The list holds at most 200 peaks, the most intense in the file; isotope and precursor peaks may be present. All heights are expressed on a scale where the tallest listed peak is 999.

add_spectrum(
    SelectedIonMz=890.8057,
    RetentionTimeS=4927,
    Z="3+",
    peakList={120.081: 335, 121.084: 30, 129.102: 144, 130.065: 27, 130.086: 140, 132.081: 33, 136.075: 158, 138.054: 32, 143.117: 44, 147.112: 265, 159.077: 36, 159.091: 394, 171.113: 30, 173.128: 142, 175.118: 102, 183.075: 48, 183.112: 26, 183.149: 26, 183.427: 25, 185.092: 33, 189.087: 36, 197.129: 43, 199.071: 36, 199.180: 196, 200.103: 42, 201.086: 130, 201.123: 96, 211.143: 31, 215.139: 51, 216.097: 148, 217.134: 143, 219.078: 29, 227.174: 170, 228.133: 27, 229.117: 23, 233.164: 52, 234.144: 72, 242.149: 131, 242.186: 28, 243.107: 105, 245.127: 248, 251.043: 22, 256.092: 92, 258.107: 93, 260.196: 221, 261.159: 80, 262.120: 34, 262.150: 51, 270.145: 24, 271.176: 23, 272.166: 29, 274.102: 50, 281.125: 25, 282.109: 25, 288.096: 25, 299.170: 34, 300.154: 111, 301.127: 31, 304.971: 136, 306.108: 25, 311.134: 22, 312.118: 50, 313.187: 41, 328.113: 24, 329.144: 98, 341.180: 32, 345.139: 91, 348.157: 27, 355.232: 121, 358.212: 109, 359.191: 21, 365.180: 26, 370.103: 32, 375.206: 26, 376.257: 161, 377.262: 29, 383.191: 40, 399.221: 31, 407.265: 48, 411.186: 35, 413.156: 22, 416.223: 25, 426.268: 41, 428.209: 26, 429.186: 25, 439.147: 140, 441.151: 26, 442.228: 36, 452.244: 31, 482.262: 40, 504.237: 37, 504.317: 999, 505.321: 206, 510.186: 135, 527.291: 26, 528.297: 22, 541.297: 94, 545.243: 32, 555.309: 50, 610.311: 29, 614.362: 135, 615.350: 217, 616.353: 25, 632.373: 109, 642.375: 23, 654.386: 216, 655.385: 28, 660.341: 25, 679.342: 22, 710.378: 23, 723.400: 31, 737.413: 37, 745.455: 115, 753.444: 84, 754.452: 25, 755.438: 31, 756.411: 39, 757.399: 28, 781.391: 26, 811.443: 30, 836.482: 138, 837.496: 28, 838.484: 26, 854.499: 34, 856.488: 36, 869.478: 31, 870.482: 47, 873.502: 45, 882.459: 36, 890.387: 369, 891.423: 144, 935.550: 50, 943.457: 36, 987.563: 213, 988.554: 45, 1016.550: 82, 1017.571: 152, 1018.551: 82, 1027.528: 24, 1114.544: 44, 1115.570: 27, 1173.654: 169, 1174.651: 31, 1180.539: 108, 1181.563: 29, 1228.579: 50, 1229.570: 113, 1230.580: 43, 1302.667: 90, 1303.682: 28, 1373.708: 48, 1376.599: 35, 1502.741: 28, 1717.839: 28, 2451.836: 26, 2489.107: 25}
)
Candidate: ILQAEVVTVSQEAEWNQIQPFLK, probability 99%
Chemical formula: C122H192N30O37 | Theoretical neutral mass: 2669.4065 Da | Precursor error: -4.2 ppm | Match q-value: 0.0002 | Species: Mus musculus | Stretches of unproven order: S10-Q11
Peak identities: y1 = 147.112, y2 = 260.196, y3 = 407.265, y4 = 504.317, y5 = 632.373, y6 = 745.455, y7 = 873.502, y8 = 987.563, y9 = 1173.654, y10 = 1302.667, y11 = 1373.708, y12 = 1502.741, y14 = 1717.839, b2 = 227.174, b3 = 355.232, b4 = 426.268, b5 = 555.309, b6 = 654.386, b7 = 753.444, b8 = 854.499, y1-H2O = 129.102, y1-NH3 = 130.086, y2-H2O = 242.186, y5-NH3 = 615.350, y7-NH3 = 856.488, y19-NH3^2 = 1114.544, b8-H2O = 836.482, b9-H2O = 935.550, a2 = 199.180, int. VT-CO = 173.128, int. AE-H2O = 183.075, int. VT-H2O = 183.112, int. QA = 200.103, int. AE = 201.086, int. VT = 201.123, int. SQ = 216.097, int. PF-CO = 217.134, int. EV = 229.117, int. FL-CO = 233.164, int. LQ = 242.149, int. NQ = 243.107, int. PF = 245.127, int. QE = 258.107, int. FL = 261.159, int. AEV = 300.154, int. WN = 301.127, int. QAE-H2O = 311.134, int. LQA = 313.187, int. QAE = 329.144, int. SQE = 345.139, int. PFL = 358.212, int. AEVV = 399.221, int. QAEV = 428.209, int. WNQ = 429.186, int. LQAE = 442.228, F immonium = 120.081, W immonium = 159.091, F immonium isotope = 121.084, y4 isotope = 505.321, y5-NH3 isotope = 616.353, b6 isotope = 655.385, b7 isotope = 754.452, y9 isotope = 1174.651, y10 isotope = 1303.682

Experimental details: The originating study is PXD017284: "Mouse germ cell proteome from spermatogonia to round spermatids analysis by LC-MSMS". Taxon: Mus musculus. Experimental condition: material: male germ cells; fraction: fraction 3. The protein sample was treated with trypsin for digestion. Precursors were fragmented using HCD; instrument: Q Exactive HF.